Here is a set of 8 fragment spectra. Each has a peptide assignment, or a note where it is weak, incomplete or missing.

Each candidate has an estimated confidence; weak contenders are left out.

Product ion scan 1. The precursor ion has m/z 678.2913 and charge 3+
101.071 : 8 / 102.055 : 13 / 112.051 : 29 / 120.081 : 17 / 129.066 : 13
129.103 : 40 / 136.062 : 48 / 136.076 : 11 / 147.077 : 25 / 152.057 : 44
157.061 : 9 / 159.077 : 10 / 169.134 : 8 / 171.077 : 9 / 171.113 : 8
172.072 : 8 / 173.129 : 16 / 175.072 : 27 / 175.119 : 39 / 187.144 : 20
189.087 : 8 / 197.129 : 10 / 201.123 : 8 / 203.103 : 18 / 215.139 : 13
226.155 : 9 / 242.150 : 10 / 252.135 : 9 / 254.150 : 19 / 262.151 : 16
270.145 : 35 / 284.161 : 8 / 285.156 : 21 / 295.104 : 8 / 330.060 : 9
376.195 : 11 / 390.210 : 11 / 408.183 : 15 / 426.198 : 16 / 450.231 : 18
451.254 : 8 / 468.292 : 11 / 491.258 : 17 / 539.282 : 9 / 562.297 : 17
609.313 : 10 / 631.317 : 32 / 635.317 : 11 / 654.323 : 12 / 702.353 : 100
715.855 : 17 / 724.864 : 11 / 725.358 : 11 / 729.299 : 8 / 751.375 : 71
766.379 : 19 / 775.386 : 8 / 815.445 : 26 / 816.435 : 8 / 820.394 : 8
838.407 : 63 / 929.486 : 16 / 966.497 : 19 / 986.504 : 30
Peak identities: 120.08 = imm(F) | 147.08 = a2 | 157.06 = b2-H2O | 175.07 = b2 | 175.12 = y1 | 262.15 = y2 | 270.15 = b3-H2O | 376.20 = y7²⁺ | 450.23 = y4 | 654.32 = y6 | 751.38 = y7 | 820.39 = y8-H2O | 838.41 = y8 | 966.50 = y9
Likeliest peptide: SSLTS[+79.9663]GS[+79.9663]SSIKSPGFSTSR (15%); or SSLTS[+79.9663]GSS[+79.9663]SIKSPGFSTSR (15%); or SSLTS[+79.9663]GSSS[+79.9663]IKSPGFSTSR (10%); or SSLT[+79.9663]S[+79.9663]GSSSIKSPGFSTSR (5%)
The doubt is over which residue is modified.

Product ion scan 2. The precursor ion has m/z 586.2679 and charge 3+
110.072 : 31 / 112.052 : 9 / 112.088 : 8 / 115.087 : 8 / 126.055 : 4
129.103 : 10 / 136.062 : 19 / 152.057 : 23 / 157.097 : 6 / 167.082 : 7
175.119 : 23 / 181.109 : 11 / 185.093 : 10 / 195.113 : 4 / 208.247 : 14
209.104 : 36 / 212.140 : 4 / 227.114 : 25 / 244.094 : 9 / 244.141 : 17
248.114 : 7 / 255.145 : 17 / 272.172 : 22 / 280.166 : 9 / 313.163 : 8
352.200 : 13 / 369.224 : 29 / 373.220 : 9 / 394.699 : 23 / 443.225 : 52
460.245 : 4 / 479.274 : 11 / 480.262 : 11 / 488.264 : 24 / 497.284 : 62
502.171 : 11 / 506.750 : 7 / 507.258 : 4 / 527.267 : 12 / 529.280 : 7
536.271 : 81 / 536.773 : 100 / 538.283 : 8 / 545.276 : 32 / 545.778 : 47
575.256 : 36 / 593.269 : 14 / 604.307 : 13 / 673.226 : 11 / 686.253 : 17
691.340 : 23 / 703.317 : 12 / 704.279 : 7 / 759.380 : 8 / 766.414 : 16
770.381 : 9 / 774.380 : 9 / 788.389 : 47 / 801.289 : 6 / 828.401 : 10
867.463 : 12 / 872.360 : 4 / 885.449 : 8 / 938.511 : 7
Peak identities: 112.09 = imm(R-NH3) | 175.12 = y1 | 255.15 = y2-NH3 | 272.17 = y2 | 373.22 = y3 | 394.70 = y8²⁺ | 443.23 = y9²⁺ | 460.25 = y4 | 502.17 = b5-H2O | 507.26 = int PAPPSG | 527.27 = y11²⁺ | 529.28 = y5-H2O | 604.31 = y6 | 686.25 = b7-H2O | 691.34 = y7 | 770.38 = y8-H2O | 774.38 = b9-H3PO4 | 788.39 = y8 | 872.36 = b9 | 885.45 = y9
Likeliest peptide: APS[+79.9663]PSPSPAPPSGSSTPR (50%); or APSPS[+79.9663]PSPAPPSGSSTPR (45%)
The doubt is over which residue is modified.

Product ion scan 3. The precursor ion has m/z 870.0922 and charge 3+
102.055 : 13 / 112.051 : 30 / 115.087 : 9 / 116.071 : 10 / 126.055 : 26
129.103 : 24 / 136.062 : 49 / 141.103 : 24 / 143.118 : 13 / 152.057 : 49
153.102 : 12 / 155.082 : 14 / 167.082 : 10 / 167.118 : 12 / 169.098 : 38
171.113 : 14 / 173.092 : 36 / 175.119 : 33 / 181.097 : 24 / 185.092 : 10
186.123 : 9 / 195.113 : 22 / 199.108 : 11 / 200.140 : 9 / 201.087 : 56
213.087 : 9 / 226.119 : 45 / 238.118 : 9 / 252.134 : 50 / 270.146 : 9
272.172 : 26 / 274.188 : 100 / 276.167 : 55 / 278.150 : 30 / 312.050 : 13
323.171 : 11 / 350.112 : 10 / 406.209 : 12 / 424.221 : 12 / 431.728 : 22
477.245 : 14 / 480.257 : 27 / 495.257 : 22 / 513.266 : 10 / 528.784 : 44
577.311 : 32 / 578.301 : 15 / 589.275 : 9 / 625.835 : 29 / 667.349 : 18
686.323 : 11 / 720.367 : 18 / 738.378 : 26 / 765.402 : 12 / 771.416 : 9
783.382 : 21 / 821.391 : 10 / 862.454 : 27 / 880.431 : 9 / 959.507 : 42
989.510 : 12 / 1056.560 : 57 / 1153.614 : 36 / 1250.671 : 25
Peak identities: 102.06 = a1 | 141.10 = int AP-CO | 155.08 = int GP | 169.10 = int AP | 171.11 = int PT-CO | 173.09 = a2 | 175.12 = y1 | 181.10 = int PT-H2O | 195.11 = y3²⁺ | 199.11 = int PT | 201.09 = b2 | 226.12 = int PAG | 252.13 = int PTA-H2O | 270.15 = int PTA | 274.19 = y2 | 323.17 = int PAGP | 350.11 = int PAT[+79.9663] | 424.22 = int PAGPT | 431.73 = y8²⁺ | 480.26 = y9²⁺ | 495.26 = int PAGPTA | 513.27 = int PTATAA | 528.78 = y10²⁺ | 577.31 = y11²⁺ | 589.28 = int PPAHAD | 625.84 = y12²⁺ | 667.35 = y13-H3PO4²⁺ | 765.40 = y7 | 862.45 = y8 | 959.51 = y9 | 1056.56 = y10 | 1153.61 = y11 | 1250.67 = y12
Likeliest peptide: EAAPAGPTATAAPAT[+79.9663]PPPPPPAHADVR (85%)

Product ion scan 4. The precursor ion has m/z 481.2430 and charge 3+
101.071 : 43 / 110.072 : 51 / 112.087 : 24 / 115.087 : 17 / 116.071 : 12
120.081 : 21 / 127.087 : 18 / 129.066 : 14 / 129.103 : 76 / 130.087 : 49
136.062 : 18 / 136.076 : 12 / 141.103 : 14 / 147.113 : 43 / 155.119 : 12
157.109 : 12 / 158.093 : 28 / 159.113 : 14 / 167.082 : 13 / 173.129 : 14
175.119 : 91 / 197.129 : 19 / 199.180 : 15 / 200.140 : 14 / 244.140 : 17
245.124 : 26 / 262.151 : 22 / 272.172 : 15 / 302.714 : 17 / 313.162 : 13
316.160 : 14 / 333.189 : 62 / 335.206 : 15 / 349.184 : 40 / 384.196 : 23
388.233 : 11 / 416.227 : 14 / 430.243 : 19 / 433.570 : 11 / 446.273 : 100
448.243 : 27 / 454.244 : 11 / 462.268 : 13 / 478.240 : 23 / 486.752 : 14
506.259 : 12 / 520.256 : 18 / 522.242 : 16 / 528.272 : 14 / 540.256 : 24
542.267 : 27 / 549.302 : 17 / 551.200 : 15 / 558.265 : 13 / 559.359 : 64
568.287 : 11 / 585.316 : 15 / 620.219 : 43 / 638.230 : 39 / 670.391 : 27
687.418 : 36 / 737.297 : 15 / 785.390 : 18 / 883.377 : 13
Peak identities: 101.07 = imm(Q) | 112.09 = imm(R-NH3) | 157.11 = y1-H2O | 158.09 = y1-NH3 | 175.12 = y1 | 244.14 = b2 | 245.12 = y2-NH3 | 262.15 = y2 | 313.16 = b3-H3PO4 | 316.16 = y3-NH3 | 333.19 = y3 | 335.21 = y6-H2O²⁺ | 384.20 = b4-H3PO4 | 446.27 = y4 | 551.20 = b5-H2O | 558.27 = b6-H3PO4 | 559.36 = y5 | 585.32 = b12-H3PO4²⁺ | 638.23 = b6-H2O | 670.39 = y6-NH3 | 687.42 = y6 | 737.30 = b7-H2O | 785.39 = b8-H3PO4 | 883.38 = b8
Likeliest peptide: RSS[+79.9663]ASSVQILASR (80%); or RS[+79.9663]SASSVQILASR (15%)
The doubt is over which residue is modified.

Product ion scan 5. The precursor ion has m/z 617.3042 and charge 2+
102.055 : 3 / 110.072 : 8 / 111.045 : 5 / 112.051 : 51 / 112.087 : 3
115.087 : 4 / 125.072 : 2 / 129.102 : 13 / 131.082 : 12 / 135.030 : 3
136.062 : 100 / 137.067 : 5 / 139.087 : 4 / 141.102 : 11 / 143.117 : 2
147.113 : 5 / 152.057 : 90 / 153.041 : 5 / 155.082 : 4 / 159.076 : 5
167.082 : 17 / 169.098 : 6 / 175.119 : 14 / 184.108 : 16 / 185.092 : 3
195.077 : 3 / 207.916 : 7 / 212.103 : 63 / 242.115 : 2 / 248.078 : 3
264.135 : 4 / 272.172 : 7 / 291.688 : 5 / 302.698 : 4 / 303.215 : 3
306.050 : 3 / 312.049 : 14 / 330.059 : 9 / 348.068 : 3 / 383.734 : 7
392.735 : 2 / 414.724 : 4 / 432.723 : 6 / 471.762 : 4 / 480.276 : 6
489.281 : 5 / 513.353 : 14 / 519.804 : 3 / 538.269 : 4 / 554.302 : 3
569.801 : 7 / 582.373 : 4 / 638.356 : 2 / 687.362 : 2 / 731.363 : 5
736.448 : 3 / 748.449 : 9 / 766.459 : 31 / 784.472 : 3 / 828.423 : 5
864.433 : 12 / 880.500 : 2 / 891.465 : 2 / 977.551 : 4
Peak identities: 112.09 = imm(R-NH3) | 129.10 = y1-H2O | 131.08 = a2 | 147.11 = y1 | 159.08 = b2 | 291.69 = y5-H3PO4²⁺ | 303.22 = y2 | 383.73 = y7-H3PO4²⁺ | 432.72 = y7²⁺ | 489.28 = y9-H3PO4²⁺ | 513.35 = y4 | 538.27 = y9²⁺ | 582.37 = y5-H3PO4 | 766.46 = y7-H3PO4 | 864.43 = y7 | 880.50 = y8-H3PO4 | 977.55 = y9-H3PO4
Likeliest peptide: SAPNPSS[+79.9663]PIRK (98%)

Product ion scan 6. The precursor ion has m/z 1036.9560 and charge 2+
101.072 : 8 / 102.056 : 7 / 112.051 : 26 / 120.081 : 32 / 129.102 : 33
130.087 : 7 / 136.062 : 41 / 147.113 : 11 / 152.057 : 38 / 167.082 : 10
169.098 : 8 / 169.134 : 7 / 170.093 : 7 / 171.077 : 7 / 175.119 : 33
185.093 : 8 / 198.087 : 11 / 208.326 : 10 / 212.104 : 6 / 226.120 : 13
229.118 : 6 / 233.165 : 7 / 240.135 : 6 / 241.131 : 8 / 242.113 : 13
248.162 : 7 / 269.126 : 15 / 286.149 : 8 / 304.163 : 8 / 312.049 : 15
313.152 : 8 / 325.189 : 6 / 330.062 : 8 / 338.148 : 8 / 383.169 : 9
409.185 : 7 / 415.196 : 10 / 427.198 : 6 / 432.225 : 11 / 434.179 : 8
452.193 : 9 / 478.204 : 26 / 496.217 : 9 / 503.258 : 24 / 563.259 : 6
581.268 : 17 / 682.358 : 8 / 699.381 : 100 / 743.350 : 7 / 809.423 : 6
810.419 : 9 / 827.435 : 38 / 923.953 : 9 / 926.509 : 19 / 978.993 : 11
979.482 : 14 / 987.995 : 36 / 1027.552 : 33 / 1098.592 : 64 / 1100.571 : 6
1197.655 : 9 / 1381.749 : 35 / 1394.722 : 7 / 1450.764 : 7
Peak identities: 101.07 = imm(Q) | 102.06 = imm(E) | 167.08 = int PS-H2O | 171.08 = b2-H3PO4 | 175.12 = y1 | 185.09 = int PS | 226.12 = int QP | 242.11 = b3-H3PO4 | 286.15 = y2-H2O | 304.16 = y2 | 313.15 = b4-H3PO4 | 325.19 = int VQP | 415.20 = y3-NH3 | 427.20 = b5-H3PO4 | 432.23 = y3 | 503.26 = y4 | 682.36 = y6-NH3 | 699.38 = y6 | 809.42 = y7-H2O | 810.42 = y7-NH3 | 827.44 = y7 | 926.51 = y8 | 1027.55 = y9 | 1098.59 = y10 | 1197.66 = y11 | 1381.75 = y13 | 1450.76 = y14-H3PO4
Likeliest peptide: TS[+79.9663]AANS[+79.9663]PSVATVQPVAQER (85%); or T[+79.9663]SAANS[+79.9663]PSVATVQPVAQER (15%)
The doubt is over which residue is modified.

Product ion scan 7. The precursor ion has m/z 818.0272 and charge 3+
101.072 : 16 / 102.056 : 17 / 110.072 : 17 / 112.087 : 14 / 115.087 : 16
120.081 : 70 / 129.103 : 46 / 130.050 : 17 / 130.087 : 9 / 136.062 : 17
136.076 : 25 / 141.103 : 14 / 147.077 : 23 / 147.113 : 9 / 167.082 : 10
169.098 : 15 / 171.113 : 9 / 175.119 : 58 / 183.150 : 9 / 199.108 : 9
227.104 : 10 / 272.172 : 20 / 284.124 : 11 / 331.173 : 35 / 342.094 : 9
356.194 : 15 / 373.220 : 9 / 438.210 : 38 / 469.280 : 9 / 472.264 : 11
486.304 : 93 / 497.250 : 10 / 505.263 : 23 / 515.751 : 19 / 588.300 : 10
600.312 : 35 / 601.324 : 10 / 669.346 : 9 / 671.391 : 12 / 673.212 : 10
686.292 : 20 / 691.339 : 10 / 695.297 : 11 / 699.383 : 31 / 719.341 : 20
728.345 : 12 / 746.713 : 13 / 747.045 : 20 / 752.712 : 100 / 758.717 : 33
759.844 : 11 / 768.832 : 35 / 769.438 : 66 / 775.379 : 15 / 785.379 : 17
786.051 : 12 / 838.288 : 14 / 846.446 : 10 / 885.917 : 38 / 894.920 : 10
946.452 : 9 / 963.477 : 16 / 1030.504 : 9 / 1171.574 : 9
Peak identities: 102.06 = imm(E) | 112.09 = imm(R-NH3) | 120.08 = imm(F) | 147.08 = a2 | 175.12 = y1 | 331.17 = b3 | 356.19 = y3-NH3 | 373.22 = y3 | 469.28 = y4-NH3 | 486.30 = y4 | 497.25 = b5-H3PO4 | 505.26 = b10-H3PO4²⁺
Likeliest peptide: SSRPS[+79.9663]LEGGRPS[+79.9663]FDAFDLPTR (80%)

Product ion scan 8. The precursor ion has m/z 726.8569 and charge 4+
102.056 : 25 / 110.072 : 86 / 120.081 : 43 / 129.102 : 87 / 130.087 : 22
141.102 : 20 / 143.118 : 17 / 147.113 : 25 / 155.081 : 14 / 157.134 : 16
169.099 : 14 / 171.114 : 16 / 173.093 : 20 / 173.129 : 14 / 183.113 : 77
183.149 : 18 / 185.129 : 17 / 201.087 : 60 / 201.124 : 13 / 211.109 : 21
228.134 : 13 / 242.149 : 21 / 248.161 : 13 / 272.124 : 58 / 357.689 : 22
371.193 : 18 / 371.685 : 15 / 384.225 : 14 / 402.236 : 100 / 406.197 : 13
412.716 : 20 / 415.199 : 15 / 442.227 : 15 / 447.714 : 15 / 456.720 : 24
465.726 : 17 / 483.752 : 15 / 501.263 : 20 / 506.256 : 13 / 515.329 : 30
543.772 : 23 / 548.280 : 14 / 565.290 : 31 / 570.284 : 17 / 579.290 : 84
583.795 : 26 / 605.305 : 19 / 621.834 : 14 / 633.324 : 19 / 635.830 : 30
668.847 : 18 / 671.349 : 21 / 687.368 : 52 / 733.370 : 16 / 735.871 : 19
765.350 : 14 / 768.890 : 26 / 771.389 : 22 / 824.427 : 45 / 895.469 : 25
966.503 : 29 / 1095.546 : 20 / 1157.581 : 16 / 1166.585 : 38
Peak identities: 102.06 = imm(E) | 110.07 = imm(H) | 129.10 = y1-H2O | 130.09 = y1-NH3 | 143.12 = int AV-CO | 147.11 = y1 | 155.08 = int PG | 157.13 = int AI-CO | 171.11 = int AV | 173.09 = int AE-CO | 173.13 = int TV-CO | 183.11 = int TV-H2O | 185.13 = int AI | 201.09 = int AE | 201.12 = int TV | 211.11 = b2-H3PO4 | 228.13 = int VGA | 242.15 = int GAI | 248.16 = y2 | 272.12 = int AEA | 371.19 = int AEAV | 371.69 = b6-H3PO4²⁺ | 384.23 = y4-H2O | 402.24 = y4 | 412.72 = y8²⁺ | 415.20 = b7-H3PO4²⁺ | 465.73 = b8-H3PO4²⁺ | 483.75 = y10²⁺ | 543.77 = b10-H3PO4²⁺ | 548.28 = y11²⁺ | 579.29 = b11-H3PO4²⁺ | 583.80 = y12²⁺ | 605.31 = b5-H3PO4 | 633.32 = y13²⁺ | 635.83 = b12-H3PO4²⁺ | 668.85 = y14²⁺ | 671.35 = b13-H3PO4²⁺ | 687.37 = y7 | 733.37 = y15²⁺ | 735.87 = b14-H3PO4²⁺ | 768.89 = y16²⁺ | 771.39 = b15-H3PO4²⁺ | 824.43 = y8 | 895.47 = y9 | 966.50 = y10 | 1095.55 = y11 | 1157.58 = b11-H3PO4 | 1166.59 = y12
Likeliest peptide: [+42.0106]-S[+79.9663]VKEHHSTVGAIAEAVAEAAHGDLPGTK (80%); or [+42.0106]-SVKEHHS[+79.9663]TVGAIAEAVAEAAHGDLPGTK (5%)
The doubt is over which residue is modified.

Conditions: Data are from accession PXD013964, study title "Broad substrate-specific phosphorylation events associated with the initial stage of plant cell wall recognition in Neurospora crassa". In terms of species, the sample is from Neurospora crassa. The sample was digested using trypsin. Spectrometer: Q Exactive.